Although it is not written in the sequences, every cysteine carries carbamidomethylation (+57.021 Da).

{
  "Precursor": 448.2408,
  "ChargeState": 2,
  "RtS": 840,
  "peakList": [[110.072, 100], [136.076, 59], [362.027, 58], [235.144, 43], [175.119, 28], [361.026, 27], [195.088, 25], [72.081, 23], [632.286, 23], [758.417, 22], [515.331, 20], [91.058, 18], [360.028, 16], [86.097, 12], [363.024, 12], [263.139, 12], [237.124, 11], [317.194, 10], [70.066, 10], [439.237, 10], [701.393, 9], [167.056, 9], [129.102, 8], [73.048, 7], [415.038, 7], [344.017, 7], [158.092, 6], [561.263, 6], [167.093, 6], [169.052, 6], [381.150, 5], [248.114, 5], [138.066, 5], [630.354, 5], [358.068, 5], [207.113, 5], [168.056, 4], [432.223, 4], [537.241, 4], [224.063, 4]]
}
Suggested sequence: HGADGVLAR
Est. probability: 0.99
Modifications: none
Molecular formula: C37H62N14O12
Theoretical neutral mass: 894.4672 Da
Error: -0.1 ppm
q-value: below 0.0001
Source protein: Methylthioribose-1-phosphate isomerase (mtnA, Q0RQV4)
Protein positions: 158-166
Assigned peaks:
72.081 → immonium V
86.097 → immonium L/I
110.072 → immonium H
158.092 → y1-NH3
167.093 → a2
175.119 → y1
195.088 → b2
248.114 → b3-H2O
381.150 → b4
439.237 → prec-H2O²⁺
515.331 → y5
537.241 → b6
630.354 → y6
701.393 → y7
758.417 → y8

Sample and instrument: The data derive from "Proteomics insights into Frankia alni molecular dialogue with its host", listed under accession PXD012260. Sampled organism(s): Frankia alni ACN14a. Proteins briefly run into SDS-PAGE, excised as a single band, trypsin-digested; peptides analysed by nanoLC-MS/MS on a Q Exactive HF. The sample: strain: ACN14a. Proteolytic enzyme: trypsin.